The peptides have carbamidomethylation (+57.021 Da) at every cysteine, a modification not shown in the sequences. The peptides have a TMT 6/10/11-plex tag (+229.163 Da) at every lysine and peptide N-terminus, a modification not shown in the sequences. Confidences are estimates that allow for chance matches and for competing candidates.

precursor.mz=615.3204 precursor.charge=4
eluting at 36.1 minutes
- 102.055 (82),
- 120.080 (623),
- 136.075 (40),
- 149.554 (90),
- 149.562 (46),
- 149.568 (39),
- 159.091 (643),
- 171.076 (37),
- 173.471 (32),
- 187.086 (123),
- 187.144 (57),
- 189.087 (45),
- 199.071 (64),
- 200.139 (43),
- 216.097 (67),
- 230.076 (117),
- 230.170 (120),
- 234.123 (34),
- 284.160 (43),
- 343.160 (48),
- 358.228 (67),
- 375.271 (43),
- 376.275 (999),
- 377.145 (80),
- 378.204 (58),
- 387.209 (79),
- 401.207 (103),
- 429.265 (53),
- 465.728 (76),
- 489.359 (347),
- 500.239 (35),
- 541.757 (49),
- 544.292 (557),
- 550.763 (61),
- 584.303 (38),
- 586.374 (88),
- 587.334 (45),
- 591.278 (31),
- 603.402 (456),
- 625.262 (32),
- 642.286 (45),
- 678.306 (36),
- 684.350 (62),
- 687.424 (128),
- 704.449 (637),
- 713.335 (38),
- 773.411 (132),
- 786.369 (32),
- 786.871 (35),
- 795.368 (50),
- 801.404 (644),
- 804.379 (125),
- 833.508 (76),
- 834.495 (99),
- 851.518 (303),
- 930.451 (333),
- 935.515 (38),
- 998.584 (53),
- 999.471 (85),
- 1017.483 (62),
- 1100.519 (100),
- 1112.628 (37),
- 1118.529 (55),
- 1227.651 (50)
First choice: QADAWESTIDNFFTNIK (prob. 99%)
Modifications: only the fixed ones; Theoretical neutral mass: 2457.2582 Da; Precursor error: -2.3 ppm; Cleavages seen: 15 of 16
Fragment assignments:
376.275 → y1
801.404 → b5
159.091 → W immonium
704.449 → y4
120.080 → F immonium
544.292 → b3
603.402 → y3
489.359 → y2
930.451 → b6
851.518 → y5
773.411 → a5
687.424 → y4-NH3
230.170 → cleaved tag
230.076 → internal DN
1100.519 → b8-H2O
834.495 → y5-NH3
586.374 → y3-NH3
999.471 → b7-H2O
102.055 → E immonium
377.145 → internal DNF
833.508 → y5-H2O
216.097 → internal TN
358.228 → b1
1017.483 → b7
1118.529 → b8
998.584 → y6
429.265 → b2
1227.651 → y8
343.160 → internal IDN
189.087 → internal ST
171.076 → internal ST-H2O
1112.628 → y7

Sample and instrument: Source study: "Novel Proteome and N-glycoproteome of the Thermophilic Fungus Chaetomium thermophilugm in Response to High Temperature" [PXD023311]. Species: Thermochaetoides thermophila. Recorded for this sample: strain: CGMCC 3.17990; material: mycelium; medium: CCM medium; time: 3 days growth; temperature: 30, 50 and 55 °C mixed in one TMT set; fraction: 6. Digestion was done with trypsin. Acquisition details: instrument Q Exactive Plus, fragmentation HCD.